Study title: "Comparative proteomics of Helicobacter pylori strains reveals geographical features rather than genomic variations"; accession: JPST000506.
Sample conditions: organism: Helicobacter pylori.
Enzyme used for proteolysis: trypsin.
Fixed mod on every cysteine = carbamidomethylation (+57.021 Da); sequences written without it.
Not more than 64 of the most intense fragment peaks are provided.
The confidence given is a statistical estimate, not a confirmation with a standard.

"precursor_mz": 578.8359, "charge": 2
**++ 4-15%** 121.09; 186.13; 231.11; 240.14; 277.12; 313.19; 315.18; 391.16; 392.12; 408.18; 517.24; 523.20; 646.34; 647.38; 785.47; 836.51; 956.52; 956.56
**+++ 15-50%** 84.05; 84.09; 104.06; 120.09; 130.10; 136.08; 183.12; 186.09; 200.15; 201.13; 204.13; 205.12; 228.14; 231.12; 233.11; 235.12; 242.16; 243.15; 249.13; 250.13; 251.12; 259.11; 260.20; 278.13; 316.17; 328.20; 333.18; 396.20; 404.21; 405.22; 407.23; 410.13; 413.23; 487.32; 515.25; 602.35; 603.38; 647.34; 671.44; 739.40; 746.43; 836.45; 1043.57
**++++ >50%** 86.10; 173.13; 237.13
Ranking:
#1 ISGNNALNILK | secure
Formula: C50H89N15O16 | Theoretical neutral mass: 1155.6612 Da | Cleavages seen: 6 of 10 | Source protein: tRNA modification GTPase MnmE (mnmE, A0A7K1NZN0) | Location: 34-44 | Taxon: Helicobacter pylori | Residues the ladder does not order: G3-N4, A6-L7, N8-I9, L10-K11
Marked peaks: 173.13 -> a2+, 183.12 -> b2-H2O+, 201.13 -> b2+, 240.14 -> b3-H2O+, 260.20 -> y2+, 487.32 -> y4+, 671.44 -> y6+, 785.47 -> y7+, 956.56 -> y9+, 1043.57 -> y10+